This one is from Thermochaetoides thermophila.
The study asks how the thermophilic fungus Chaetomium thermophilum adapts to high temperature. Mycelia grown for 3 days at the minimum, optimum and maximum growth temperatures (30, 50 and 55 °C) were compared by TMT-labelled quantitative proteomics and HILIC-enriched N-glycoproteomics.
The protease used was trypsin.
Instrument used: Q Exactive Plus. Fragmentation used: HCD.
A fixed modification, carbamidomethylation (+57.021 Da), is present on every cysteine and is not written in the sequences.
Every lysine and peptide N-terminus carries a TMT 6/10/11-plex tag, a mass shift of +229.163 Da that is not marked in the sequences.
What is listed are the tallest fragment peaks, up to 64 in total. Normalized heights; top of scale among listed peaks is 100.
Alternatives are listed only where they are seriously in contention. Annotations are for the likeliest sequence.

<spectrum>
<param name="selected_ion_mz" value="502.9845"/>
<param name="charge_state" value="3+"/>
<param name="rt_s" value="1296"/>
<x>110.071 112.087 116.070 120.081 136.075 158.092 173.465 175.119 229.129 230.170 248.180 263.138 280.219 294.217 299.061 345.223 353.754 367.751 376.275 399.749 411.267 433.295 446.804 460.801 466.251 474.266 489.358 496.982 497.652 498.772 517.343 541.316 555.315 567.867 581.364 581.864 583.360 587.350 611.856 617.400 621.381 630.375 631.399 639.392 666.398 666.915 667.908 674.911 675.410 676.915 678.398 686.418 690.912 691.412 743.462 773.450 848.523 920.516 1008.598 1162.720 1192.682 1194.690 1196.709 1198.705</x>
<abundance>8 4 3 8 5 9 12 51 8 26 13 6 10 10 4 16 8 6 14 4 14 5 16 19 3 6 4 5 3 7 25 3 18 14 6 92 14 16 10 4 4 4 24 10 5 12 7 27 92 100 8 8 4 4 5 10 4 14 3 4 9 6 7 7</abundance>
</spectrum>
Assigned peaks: 175.119: y1, 345.223: y3, 474.266: y4, 587.350: y5, 686.418: y6, 773.450: y7, 920.516: y8, 294.217: b1 2+, 367.751: b2 2+, 411.267: b3 2+, 460.801: b4 2+, 517.343: b5 2+, 1162.720: b6, 581.864: b6 2+, 631.399: b7 2+, 666.915: b8 2+, 158.092: y1-NH3, 229.129: y2-NH3, 496.982: precursor-H2O 3+, 112.087: imm R-NH3, 120.081: imm F, 230.170: cleaved tag
Assignment: KFSVLEVAR
Match confidence: 99%
Lower-ranked matches: nothing close
PTMs: only the fixed ones
Calculated mass: 1505.9335 Da
Error: -1.2 ppm
Backbone bonds with an ion: 8 of 8
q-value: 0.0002
From protein: COP9 signalosome complex subunit 6 (CTHT_0037820, G0S874)
Position in protein: 409-417
Order not fixed by the main ion series: none